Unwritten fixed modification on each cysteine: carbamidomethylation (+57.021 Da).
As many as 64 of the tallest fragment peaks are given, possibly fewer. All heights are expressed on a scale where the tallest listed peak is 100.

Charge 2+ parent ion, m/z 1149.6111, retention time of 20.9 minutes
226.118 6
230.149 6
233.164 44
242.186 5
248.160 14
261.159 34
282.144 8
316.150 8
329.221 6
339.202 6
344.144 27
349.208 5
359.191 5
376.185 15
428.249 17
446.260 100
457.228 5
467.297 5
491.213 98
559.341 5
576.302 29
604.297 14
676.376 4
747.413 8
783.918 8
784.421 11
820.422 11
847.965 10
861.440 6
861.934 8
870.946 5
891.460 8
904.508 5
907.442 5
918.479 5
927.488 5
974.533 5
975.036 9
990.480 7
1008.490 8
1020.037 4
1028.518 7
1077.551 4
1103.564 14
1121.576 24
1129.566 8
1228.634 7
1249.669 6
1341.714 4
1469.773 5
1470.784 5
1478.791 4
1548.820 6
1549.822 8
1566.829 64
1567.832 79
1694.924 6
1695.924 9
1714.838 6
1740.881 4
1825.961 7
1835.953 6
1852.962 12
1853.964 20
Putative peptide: FIDDIKPGAIVTHACTIPTTK
Certainty: near certain, 99%
Also possible: none
Mods: only the fixed ones
Monoisotopic mass: 2297.2090 Da
Mass error: -0.6 ppm
Share of listed intensity explained: 82%
Backbone bonds with an ion: 16 of 20
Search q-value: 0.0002
Protein match: 5,10-methenyltetrahydromethanopterin hydrogenase (hmd, Q50758)
Neutral mass: 2297.208 Da
Interpreted peaks:
  248.160 y2
  349.208 y3
  446.260 y4
  559.341 y5
  820.422 y7
  891.460 y8
  1028.518 y9
  1129.566 y10
  1228.634 y11
  1341.714 y12
  1469.773 y14
  1566.829 y15
  783.918 y15^2+
  1694.924 y16
  847.965 y16^2+
  904.508 y17^2+
  261.159 b2
  376.185 b3
  491.213 b4
  604.297 b5
  1478.791 b14
  1852.962 b17
  230.149 y2-H2O
  428.249 y4-H2O
  1548.820 y15-H2O
  861.440 b16-H2O^2+
  861.934 b16-NH3^2+
  233.164 a2
  576.302 a5
  226.118 int(PGA)
  242.186 int(IK)
  339.202 int(PGAI)
  344.144 int(IDD)
  457.228 int(IDDI)
  784.421 y15^2+ isotope
  1470.784 y14 isotope
  1549.822 y15-H2O isotope
  1567.832 y15 isotope
  1695.924 y16 isotope
  1853.964 b17 isotope

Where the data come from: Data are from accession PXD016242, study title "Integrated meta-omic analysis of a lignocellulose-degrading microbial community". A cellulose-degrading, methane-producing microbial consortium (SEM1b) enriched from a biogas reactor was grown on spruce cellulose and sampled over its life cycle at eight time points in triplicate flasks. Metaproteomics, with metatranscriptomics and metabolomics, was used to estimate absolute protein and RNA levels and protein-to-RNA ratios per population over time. Protease used: trypsin. Spectra from Q Exactive, fragmentation method HCD.